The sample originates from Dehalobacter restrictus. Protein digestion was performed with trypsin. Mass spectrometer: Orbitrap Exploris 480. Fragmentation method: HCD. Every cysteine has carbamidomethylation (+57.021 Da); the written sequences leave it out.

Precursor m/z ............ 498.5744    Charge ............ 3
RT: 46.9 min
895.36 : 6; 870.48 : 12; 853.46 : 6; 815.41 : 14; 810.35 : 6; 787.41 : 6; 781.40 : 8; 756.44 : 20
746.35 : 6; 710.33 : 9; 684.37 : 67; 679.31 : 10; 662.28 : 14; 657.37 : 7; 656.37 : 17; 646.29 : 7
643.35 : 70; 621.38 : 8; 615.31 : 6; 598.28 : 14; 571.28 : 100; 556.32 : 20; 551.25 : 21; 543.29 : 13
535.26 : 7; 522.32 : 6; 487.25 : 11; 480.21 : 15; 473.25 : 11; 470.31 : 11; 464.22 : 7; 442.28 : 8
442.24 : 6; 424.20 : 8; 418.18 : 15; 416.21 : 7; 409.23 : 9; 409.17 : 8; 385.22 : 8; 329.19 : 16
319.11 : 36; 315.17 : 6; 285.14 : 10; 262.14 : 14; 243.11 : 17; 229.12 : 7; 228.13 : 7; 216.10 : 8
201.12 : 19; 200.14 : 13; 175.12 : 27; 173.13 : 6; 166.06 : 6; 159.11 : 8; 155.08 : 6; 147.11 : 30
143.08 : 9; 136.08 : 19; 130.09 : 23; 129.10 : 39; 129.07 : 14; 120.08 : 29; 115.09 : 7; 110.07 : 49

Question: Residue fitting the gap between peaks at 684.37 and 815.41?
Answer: The difference is 131.04, which corresponds to methionine (M), residue mass 131.04.

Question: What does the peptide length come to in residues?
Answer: 13 amino acid residues.

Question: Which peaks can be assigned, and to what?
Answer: b2-NH3^2 (120.08); y1-H2O (129.10); y1-NH3 (130.09); y1 (147.11); y2 (262.14); y3 (409.17); y4-CH4SO (416.21); b4 (442.24); y4 (480.21); y5-CH4SO (487.25); a5 (543.29); y5 (551.25); b5 (571.28); y6-CH4SO (615.31); a6 (656.37); y6-NH3 (662.28); y6 (679.31); b6 (684.37); y7-CH4SO (746.35); a7 (787.41); y7 (810.35); b7 (815.41)

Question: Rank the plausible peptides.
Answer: {"VRDAEIMQAAM[+15.9949]DK": "secure, 99%"}

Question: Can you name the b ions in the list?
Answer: b4, b5, b6 and b7.

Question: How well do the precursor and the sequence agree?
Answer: The error is 0.0 ppm relative to the theoretical m/z of 498.5744.